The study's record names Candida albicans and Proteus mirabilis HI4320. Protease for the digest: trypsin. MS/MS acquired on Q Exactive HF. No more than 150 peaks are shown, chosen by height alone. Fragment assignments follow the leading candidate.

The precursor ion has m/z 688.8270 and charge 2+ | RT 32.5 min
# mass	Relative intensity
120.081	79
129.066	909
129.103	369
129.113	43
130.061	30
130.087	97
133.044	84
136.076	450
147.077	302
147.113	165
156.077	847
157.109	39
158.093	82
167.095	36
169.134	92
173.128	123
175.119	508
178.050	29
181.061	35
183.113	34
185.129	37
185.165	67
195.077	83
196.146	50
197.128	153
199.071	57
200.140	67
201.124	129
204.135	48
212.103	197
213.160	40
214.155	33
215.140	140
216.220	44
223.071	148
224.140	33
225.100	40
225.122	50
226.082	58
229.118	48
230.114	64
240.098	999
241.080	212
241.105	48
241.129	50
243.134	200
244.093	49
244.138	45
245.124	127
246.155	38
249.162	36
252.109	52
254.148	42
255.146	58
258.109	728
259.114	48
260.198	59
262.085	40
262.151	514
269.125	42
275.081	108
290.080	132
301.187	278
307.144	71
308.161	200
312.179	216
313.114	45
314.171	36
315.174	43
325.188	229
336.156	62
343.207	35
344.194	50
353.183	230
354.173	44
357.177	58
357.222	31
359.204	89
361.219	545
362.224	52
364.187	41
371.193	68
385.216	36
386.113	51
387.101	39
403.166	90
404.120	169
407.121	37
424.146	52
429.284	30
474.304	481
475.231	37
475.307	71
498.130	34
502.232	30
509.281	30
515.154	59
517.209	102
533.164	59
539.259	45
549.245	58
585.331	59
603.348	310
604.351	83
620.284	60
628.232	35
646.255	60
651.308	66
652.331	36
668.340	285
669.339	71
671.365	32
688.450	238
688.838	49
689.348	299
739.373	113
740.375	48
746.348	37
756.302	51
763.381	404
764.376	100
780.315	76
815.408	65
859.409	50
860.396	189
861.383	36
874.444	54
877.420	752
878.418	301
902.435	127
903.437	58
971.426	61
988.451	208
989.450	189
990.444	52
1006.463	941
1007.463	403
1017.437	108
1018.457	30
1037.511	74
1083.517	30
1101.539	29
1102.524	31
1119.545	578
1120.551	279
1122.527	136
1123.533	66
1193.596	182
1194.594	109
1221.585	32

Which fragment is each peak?
- y1, 175.119
- y2, 262.151
- y3, 361.219
- y4, 474.304
- y5, 603.348
- y6, 763.381
- y7, 877.420
- y8, 1006.463
- y9, 1119.545
- b2, 258.109
- b3, 371.193
- y1-H2O, 157.109
- y1-NH3, 158.093
- y2-NH3, 245.124
- y3-H2O, 343.207
- y3-NH3, 344.194
- y5-H2O, 585.331
- y6-NH3, 746.348
- y7-H2O, 859.409
- y7-NH3, 860.396
- y8-H2O, 988.451
- y9-H2O, 1101.539
- y9-NH3, 1102.524
- b2-H2O, 240.098
- b2-NH3, 241.080
- b3-H2O, 353.183
- b6-H2O, 756.302
- a2, 230.114
- int. IV-CO, 185.165
- int. IV, 213.160
- int. IE-CO, 215.140
- int. IE-H2O, 225.122
- int. EN-H2O, 226.082
- int. IE, 243.134
- int. EN, 244.093
- int. C(+57.02)E-CO, 262.085
- int. NC(+57.02), 275.081
- int. C(+57.02)E, 290.080
- int. IEN, 357.177
- int. C(+57.02)EI, 403.166
- int. C(+57.02)EIV, 502.232
- int. IENC(+57.02), 517.209
- int. ENC(+57.02)E, 533.164
- immonium R, 129.113
- immonium C(cam), 133.044
- int. IE 13C, 244.138
- b2 13C, 259.114
- y3 13C, 362.224
- y4 13C, 475.307
- y5 13C, 604.351
- y7 13C, 878.418
- y8-H2O 13C, 989.450
- y8 13C, 1007.463
- y9 13C, 1120.551

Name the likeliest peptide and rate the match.
EQIENC(+57.02)EIVSR 99%
Apparently also in the isolation window: LSNHSLYLYGHC(+57.02)AAGNC(+57.02)K [z=3] - y1 147.113, b2 201.124, y2 307.144, b5 539.259, y5 549.245, y6 620.284, y7 780.315, b7 815.408